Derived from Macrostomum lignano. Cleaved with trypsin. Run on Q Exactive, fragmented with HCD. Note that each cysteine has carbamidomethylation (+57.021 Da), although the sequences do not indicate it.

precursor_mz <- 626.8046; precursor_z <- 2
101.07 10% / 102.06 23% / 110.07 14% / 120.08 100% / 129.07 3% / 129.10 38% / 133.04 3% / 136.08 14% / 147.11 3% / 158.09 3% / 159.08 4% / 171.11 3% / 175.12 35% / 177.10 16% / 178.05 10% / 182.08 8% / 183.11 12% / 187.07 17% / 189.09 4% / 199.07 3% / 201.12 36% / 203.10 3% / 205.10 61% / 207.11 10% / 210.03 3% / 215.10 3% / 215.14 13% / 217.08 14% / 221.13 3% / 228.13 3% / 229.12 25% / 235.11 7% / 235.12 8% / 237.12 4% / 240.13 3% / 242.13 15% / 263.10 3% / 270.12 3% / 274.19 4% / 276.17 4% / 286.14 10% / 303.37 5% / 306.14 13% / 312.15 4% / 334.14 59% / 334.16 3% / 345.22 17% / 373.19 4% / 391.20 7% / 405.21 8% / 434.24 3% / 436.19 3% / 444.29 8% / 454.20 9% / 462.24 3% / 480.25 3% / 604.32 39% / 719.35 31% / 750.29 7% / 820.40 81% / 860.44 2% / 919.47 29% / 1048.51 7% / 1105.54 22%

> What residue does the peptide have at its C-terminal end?
Arginine (R).

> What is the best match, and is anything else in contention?
FGEVTDCVAVR (near certain, 99%)

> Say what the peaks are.
175.12 is y1 | 274.19 is y2 | 345.22 is y3 | 444.29 is y4 | 604.32 is y5 | 719.35 is y6 | 820.40 is y7 | 919.47 is y8 | 1048.51 is y9 | 1105.54 is y10 | 205.10 is b2 | 334.14 is b3 | 158.09 is y1-NH3 | 177.10 is a2 | 306.14 is a3 | 159.08 is internal GE-CO | 171.11 is internal VA | 183.11 is internal VT-H2O | 187.07 is internal GE | 189.09 is internal TD-CO | 199.07 is internal TD-H2O | 201.12 is internal VT | 217.08 is internal TD | 229.12 is internal EV | 286.14 is internal GEV | 102.06 is Imm-E | 120.08 is Imm-F | 133.04 is Imm-C(cam)

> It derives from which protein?
Heterogeneous nuclear ribonucleoprotein A1 (A0A1I8G5D6), residues 422 to 432 (shared; other genes: 6).

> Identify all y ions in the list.
y1, y2, y3, y4, y5, y6, y7, y8, y9 and y10.